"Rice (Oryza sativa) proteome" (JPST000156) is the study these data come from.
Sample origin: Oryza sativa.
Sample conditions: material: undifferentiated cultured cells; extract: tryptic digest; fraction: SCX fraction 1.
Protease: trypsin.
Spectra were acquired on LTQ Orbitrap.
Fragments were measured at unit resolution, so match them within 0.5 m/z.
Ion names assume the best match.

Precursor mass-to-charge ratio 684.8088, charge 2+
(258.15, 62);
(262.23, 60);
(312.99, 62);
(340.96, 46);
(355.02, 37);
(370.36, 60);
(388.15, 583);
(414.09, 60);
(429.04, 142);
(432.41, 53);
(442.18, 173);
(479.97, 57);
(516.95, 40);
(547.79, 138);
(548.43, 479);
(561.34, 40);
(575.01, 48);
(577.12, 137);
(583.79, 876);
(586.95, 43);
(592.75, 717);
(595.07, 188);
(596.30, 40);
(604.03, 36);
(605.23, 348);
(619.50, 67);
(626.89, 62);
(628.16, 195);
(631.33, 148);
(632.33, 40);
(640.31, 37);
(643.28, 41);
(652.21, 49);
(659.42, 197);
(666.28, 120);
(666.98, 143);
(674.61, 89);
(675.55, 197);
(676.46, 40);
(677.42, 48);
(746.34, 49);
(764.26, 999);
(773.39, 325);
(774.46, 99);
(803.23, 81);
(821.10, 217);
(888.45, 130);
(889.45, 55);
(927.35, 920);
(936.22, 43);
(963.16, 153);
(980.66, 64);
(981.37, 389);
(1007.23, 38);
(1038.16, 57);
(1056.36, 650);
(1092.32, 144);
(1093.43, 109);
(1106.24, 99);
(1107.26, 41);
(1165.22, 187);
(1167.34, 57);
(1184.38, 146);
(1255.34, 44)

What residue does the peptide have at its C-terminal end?
Lysine, K.

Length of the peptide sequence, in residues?
Length: 12 residues.

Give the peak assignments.
y4 (388.15); y7 +SEC[+57.0215] (764.26); y8 +Y (927.35); y9 +E (1056.36); y10 +Q (1184.38); y10^2 (592.75); y11 +A (1255.34); y11^2 (628.16); b3 +IAQ (312.99); b4 +E (442.18); b5 +Y (605.23); b8 +SEC[+57.0215] (981.37); y7-H2O (746.34); y10-NH3 (1167.34); y10-H2O^2 (583.79); b7-H2O (803.23); a4 (414.09); prec-H2O^2 (675.55)

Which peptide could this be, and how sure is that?
IAQEYSEC[+57.0215]PSGK, probability 99%

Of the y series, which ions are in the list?
y4, y7, y8, y9, y10 and y11.